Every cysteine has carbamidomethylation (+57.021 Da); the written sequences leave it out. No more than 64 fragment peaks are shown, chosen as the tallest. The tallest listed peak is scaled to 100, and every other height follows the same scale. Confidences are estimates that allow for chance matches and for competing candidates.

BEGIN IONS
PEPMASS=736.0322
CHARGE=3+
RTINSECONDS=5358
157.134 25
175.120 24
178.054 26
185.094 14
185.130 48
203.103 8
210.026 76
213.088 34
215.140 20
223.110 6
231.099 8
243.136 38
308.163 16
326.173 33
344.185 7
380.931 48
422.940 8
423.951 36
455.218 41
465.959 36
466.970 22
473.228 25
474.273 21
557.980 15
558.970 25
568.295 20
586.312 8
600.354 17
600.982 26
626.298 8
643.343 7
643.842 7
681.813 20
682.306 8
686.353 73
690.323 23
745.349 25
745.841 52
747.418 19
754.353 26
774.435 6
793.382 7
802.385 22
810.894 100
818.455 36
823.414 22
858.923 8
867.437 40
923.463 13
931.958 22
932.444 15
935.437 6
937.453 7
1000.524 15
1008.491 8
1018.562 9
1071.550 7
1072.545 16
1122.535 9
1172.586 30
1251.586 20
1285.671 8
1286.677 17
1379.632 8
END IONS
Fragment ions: 175.120 = y1 +R; 474.273 = y4 +LAD; 686.353 = y6 +PD; 823.414 = y7 +H; 937.453 = y8 +N; 1008.491 = y9 +A; 1122.535 = y10 +N; 1251.586 = y11 +E; 626.298 = y11^2; 1379.632 = y12 +Q; 690.323 = y12^2; 754.353 = y13^2 +Q; 810.894 = y14^2 +L; 867.437 = y15^2 +I; 931.958 = y16^2 +E; 231.099 = b2 +ET; 344.185 = b3 +L; 473.228 = b4 +E; 586.312 = b5 +I; 923.463 = b16^2; 681.813 = y12-NH3^2; 745.349 = y13-H2O^2; 745.841 = y13-NH3^2; 802.385 = y14-NH3^2; 858.923 = y15-NH3^2; 213.088 = b2-H2O; 326.173 = b3-H2O; 455.218 = b4-H2O; 568.295 = b5-H2O; 203.103 = a2; 157.134 = internal LA-CO; 185.130 = internal LA; 215.140 = internal TL; 243.136 = internal LE
Interpretation: ETLEILQQENANHPDLADR (prob. 99%)
Chemical formula: C92H148N28O35
Monoisotopic mass: 2205.0662 Da
Bond coverage: 15 of 18
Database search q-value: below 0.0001
Precursor neutral mass: 2205.075 Da
Order taken from the database: E1-T2, P14-D15, A17-D18

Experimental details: Protease used: trypsin. Instrument = Q Exactive.